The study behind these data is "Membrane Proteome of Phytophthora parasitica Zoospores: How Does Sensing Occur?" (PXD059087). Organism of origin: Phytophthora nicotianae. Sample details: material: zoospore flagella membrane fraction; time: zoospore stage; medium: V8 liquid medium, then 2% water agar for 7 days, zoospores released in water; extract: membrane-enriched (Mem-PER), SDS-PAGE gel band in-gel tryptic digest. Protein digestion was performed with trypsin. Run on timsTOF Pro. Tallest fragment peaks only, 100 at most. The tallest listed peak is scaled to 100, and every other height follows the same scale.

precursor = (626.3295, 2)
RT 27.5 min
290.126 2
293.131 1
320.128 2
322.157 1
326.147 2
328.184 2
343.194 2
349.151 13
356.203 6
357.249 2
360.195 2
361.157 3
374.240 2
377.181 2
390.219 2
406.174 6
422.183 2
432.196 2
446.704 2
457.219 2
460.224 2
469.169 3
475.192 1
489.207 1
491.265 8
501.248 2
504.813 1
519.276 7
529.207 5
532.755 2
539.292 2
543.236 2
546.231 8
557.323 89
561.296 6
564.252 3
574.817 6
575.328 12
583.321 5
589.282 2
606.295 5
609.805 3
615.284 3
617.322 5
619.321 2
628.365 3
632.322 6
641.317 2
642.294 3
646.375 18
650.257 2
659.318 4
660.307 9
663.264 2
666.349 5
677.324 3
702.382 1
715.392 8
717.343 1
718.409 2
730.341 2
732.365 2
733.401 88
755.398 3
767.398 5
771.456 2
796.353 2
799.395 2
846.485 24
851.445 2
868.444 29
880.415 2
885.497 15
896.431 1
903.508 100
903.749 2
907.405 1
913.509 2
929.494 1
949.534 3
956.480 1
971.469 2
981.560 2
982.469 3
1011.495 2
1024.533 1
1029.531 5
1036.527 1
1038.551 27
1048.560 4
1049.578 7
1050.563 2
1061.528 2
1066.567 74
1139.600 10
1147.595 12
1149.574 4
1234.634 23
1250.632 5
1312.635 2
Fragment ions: 575.328 is y4, 646.375 is y5 +A, 733.401 is y6 +S, 846.485 is y7 +L, 903.508 is y8 +G, 1066.567 is y9 +Y, 349.151 is b3 +NAY, 406.174 is b4 +G, 606.295 is b6 +LS, 677.324 is b7 +A, 557.323 is y4-H2O, 715.392 is y6-H2O, 885.497 is y8-H2O, 1048.560 is y9-H2O, 501.248 is b5-H2O, 659.318 is b7-H2O, 660.307 is b7-NH3, 617.322 is precursor-H2O^2
Ranking:
- NAYGLSAW[Oxidation]VVR, 70%